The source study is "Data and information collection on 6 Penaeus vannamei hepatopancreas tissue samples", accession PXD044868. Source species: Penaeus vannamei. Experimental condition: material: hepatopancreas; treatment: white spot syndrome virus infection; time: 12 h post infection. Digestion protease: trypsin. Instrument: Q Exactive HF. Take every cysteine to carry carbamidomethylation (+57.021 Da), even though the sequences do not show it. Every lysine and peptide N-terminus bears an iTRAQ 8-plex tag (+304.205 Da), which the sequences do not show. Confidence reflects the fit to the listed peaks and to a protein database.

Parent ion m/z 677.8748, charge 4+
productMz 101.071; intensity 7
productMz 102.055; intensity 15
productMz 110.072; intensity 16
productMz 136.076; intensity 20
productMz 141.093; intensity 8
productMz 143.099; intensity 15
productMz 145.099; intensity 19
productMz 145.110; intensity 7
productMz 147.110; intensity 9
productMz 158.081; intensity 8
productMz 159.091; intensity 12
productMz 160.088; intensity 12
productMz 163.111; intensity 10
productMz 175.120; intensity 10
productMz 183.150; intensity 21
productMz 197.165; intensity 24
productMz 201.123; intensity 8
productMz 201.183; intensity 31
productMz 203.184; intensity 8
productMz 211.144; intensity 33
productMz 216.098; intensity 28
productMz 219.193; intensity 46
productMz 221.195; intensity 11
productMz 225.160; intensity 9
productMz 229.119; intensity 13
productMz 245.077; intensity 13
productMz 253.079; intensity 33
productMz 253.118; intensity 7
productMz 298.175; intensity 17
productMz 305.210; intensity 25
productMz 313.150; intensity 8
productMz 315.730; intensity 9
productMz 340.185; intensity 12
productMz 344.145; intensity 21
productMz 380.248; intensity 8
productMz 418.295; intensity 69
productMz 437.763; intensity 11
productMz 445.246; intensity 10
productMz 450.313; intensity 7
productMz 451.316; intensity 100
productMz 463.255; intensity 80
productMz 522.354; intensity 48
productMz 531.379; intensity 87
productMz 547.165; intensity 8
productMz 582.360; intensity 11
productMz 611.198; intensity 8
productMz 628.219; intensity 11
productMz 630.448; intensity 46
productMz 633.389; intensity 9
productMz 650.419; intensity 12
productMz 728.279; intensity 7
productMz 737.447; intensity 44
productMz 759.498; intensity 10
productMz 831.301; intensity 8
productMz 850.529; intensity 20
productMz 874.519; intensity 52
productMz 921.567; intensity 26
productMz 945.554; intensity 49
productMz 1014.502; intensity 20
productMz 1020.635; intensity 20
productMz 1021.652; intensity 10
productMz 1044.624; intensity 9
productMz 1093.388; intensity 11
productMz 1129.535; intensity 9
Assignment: LIVEDAVNDDNSVVALSQAK
ID confidence: confident
Next best: none
Molecular formula: C103[13C]14H198N30[15N]2O40
Theoretical neutral mass: 2707.4853 Da
Mass error: -5.6 ppm
Cleavages seen: 14 of 19
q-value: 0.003
From protein: vesicle-fusing ATPase (C7M84_002897, A0A423TPP0)
Protein positions: 21-40
Organism: Penaeus vannamei
Stretches of unproven order: N8-V13
Fragment annotation: y1 at 451.32, b2 at 531.38, b1 at 418.30, b5 at 874.52, b6 at 945.55, y2 at 522.35, b3 at 630.45, y4 at 737.45, int. SQ at 216.10, y6 at 921.57, tag ion at 305.21, int. VED at 344.15, y7 at 1020.64, y5 at 850.53, imm. E at 102.06, int. ED at 245.08, int. VE at 229.12, y3 at 650.42, b4 at 759.50, y3-NH3 at 633.39, b7 at 1044.62, int. LS at 201.12, imm. Q at 101.07